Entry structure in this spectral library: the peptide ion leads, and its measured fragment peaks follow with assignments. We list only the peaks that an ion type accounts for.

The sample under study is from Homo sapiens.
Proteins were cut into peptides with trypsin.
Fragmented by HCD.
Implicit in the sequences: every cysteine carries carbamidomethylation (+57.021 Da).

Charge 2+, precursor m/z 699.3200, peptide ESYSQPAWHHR
136.076 [0.322] imm(Y); 158.092 [0.070] y1-NH3; 175.119 [0.219] y1; 199.071 [0.059] b2-H2O;
216.098 [0.046] int SQ; 217.082 [0.058] b2; 223.108 [0.052] int SY-CO; 233.092 [0.045] int SY-H2O;
251.102 [0.041] int SY; 312.179 [0.193] y2; 362.134 [0.095] b3-H2O; 380.144 [0.049] b3;
402.207 [0.057] y6++; 449.168 [0.095] b4-H2O; 449.236 [0.157] y3; 457.726 [0.066] y7-NH3++;
467.180 [0.039] b4; 509.754 [0.043] y8++; 635.316 [0.116] y4; 706.353 [0.097] y5;
786.374 [0.050] y6-NH3; 803.406 [1.000] y6; 914.438 [0.046] y7-NH3; 931.466 [0.112] y7;
1018.498 [0.126] y8
Estimated probability: 0.99